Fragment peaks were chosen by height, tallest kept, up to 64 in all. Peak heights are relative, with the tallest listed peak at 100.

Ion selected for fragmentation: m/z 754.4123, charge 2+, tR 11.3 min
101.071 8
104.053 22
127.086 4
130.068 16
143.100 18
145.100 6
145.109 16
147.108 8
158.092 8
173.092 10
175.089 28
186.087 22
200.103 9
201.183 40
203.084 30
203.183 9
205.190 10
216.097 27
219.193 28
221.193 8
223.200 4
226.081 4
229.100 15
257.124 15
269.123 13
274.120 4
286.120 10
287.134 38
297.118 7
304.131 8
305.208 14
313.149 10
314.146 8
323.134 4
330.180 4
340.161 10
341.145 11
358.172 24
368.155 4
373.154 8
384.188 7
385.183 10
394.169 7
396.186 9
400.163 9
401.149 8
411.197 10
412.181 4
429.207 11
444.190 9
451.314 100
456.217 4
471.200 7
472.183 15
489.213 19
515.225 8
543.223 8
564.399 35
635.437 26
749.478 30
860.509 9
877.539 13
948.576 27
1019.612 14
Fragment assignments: 451.314 [y1] | 564.399 [y2] | 635.437 [y3] | 749.478 [y4] | 877.539 [y5] | 948.576 [y6] | 1019.612 [y7] | 203.084 [b2] | 304.131 [b3] | 489.213 [b5] | 860.509 [y5-NH3] | 286.120 [b3-H2O] | 400.163 [b4-H2O] | 401.149 [b4-NH3] | 471.200 [b5-H2O] | 472.183 [b5-NH3] | 543.223 [b6-NH3] | 175.089 [a2] | 158.092 [internal NA-CO] | 173.092 [internal AT] | 186.087 [internal NA] | 200.103 [internal AQ] | 216.097 [internal TN] | 257.124 [internal NAA] | 269.123 [internal ATN-H2O] | 287.134 [internal ATN] | 314.146 [internal AQN] | 358.172 [internal ATNA] | 385.183 [internal AAQN] | 101.071 [immonium Q] | 104.053 [immonium M]
ID: MATNAAAQNAIK[+304.2054] 0.99
Intensity explained: 65%
Bond coverage: 9 of 11
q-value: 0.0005
Order not fixed by the main ion series: M1-A2, N4-A5

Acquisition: Proteolysis: trypsin. Mass spectrometer: Q Exactive.